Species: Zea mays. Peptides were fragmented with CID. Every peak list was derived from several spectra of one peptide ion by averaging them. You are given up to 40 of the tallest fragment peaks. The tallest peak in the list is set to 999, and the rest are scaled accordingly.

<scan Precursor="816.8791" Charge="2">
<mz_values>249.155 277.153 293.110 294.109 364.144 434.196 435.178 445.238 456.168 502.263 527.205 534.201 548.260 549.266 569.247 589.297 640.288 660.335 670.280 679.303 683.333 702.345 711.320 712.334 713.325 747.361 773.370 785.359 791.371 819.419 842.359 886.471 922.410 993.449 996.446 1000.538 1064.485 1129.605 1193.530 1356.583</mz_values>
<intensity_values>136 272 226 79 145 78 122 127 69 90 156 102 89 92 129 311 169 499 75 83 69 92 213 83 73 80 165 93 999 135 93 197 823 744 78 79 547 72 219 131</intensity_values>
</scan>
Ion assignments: 791.37 y7; 922.41 y8; 993.45 y9; 1064.49 y10; 660.34 y6; 589.30 y5; 277.15 b2; 293.11 internal YE; 1193.53 y11; 711.32 b6; 640.29 b5; 773.37 y7-H2O; 527.21 internal YYEA; 364.14 internal YEA; 249.16 a2; 1356.58 y12; 569.25 b4; 435.18 internal YEAA; 842.36 b7; 502.26 y4; 712.33 b6 isotope; 294.11 internal YE isotope; 670.28 y12-NH3 2+; 456.17 internal YYE; 683.33 a6
Peptide call: LYYEAAMMASQAQR - 0.99
Matched intensity: 82%
Cleavages seen: 9 of 13